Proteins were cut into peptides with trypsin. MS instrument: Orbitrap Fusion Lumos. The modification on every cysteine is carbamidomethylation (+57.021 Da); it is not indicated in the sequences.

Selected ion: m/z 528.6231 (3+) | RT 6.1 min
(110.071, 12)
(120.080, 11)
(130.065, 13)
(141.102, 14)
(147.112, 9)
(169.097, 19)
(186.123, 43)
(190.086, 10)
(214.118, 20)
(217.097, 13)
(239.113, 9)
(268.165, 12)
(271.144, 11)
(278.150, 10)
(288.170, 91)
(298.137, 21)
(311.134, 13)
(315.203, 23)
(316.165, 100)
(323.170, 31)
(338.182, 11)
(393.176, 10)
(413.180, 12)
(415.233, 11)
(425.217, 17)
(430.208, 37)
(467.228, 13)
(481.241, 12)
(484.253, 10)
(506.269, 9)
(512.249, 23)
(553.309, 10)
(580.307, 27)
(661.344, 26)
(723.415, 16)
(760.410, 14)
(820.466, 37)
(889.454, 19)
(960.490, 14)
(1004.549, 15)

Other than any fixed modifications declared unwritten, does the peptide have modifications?
No modifications to list.

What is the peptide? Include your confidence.
LETHVPSPGLTHPAK [99%]

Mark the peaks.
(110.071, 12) [imm. H]
(120.080, 11) [n/a]
(130.065, 13) [n/a]
(141.102, 14) [n/a]
(147.112, 9) [y1]
(169.097, 19) [n/a]
(186.123, 43) [n/a]
(190.086, 10) [n/a]
(214.118, 20) [n/a]
(217.097, 13) [n/a]
(239.113, 9) [n/a]
(268.165, 12) [n/a]
(271.144, 11) [n/a]
(278.150, 10) [n/a]
(288.170, 91) [n/a]
(298.137, 21) [n/a]
(311.134, 13) [n/a]
(315.203, 23) [y3]
(316.165, 100) [n/a]
(323.170, 31) [n/a]
(338.182, 11) [n/a]
(393.176, 10) [n/a]
(413.180, 12) [n/a]
(415.233, 11) [n/a]
(425.217, 17) [n/a]
(430.208, 37) [n/a]
(467.228, 13) [n/a]
(481.241, 12) [b4]
(484.253, 10) [n/a]
(506.269, 9) [n/a]
(512.249, 23) [n/a]
(553.309, 10) [y5]
(580.307, 27) [b5]
(661.344, 26) [n/a]
(723.415, 16) [y7]
(760.410, 14) [n/a]
(820.466, 37) [y8]
(889.454, 19) [n/a]
(960.490, 14) [n/a]
(1004.549, 15) [y10]

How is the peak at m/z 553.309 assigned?
The signal at m/z 553.309 corresponds to y5, namely the last 5 residues (THPAK), charge 1+.

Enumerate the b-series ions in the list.
b4 and b5.